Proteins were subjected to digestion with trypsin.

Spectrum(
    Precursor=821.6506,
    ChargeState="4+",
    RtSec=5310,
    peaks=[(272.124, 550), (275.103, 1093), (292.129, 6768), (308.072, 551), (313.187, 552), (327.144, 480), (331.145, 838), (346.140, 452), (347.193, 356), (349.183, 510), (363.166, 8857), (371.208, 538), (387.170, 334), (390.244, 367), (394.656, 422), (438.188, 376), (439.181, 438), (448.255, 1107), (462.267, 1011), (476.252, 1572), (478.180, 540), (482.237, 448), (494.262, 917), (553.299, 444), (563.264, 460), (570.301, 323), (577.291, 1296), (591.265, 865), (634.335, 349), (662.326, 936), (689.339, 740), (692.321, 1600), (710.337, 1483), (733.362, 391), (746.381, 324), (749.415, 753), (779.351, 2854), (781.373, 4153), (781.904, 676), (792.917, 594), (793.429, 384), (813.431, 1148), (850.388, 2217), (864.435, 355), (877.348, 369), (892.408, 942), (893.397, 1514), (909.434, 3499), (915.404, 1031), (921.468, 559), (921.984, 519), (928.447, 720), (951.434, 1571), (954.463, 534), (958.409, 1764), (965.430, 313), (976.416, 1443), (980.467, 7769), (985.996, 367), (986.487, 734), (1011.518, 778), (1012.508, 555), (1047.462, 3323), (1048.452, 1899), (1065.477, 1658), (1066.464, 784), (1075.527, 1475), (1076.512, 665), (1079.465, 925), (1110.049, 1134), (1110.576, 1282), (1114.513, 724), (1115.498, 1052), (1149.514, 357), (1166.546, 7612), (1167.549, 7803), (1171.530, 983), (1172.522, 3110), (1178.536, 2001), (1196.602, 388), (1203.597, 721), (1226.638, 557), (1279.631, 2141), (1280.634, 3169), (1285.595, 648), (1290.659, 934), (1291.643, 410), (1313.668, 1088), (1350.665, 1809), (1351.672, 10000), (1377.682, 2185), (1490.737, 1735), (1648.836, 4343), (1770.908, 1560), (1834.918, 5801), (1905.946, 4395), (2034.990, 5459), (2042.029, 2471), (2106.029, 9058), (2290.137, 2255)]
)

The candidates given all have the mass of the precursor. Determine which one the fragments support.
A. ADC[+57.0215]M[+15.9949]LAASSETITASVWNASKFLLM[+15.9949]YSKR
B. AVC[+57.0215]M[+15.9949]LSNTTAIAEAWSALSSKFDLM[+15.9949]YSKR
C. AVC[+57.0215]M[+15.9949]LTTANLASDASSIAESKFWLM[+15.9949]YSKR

Final answer: B, AVC[+57.0215]M[+15.9949]LSNTTAIAEAWSALSSKFDLM[+15.9949]YSKR.

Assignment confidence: high
Annotated peaks:
m/z 272.124: AEA internal
m/z 331.145: b_3
m/z 390.244: y_3
m/z 478.180: b_4
m/z 553.299: y_4
m/z 563.264: a_5
m/z 591.265: b_5
m/z 689.339: y_11(2+)
m/z 813.431: y_6
m/z 893.397: b_8
m/z 909.434: y_15-NH3(2+)
m/z 928.447: y_7
m/z 976.416: b_9-H2O
m/z 1011.518: y_8-CH4SO
m/z 1047.462: b_10-H2O
m/z 1048.452: b_10-NH3
m/z 1065.477: b_10
m/z 1075.527: y_8
m/z 1110.049: y_19(2+)
m/z 1178.536: b_11
m/z 1203.597: y_9
m/z 1290.659: y_10
m/z 1377.682: y_11
m/z 1648.836: y_14
m/z 1770.908: y_15-CH4SO
m/z 1834.918: y_15
m/z 1905.946: y_16
m/z 2034.990: y_17
m/z 2042.029: y_18-CH4SO
m/z 2106.029: y_18
m/z 2290.137: y_20
Probably mixed in: YQALWAQASEFEAK/2 at m/z 821.40, with b_2 292.129, y_3 347.193, b_3 363.166, b_4 476.252, y_4 494.262, b_5 662.326, y_6 710.337, b_6 733.362, y_7 781.373, y_9 980.467, y_10 1166.546, y_11 1279.631, y_12 1350.665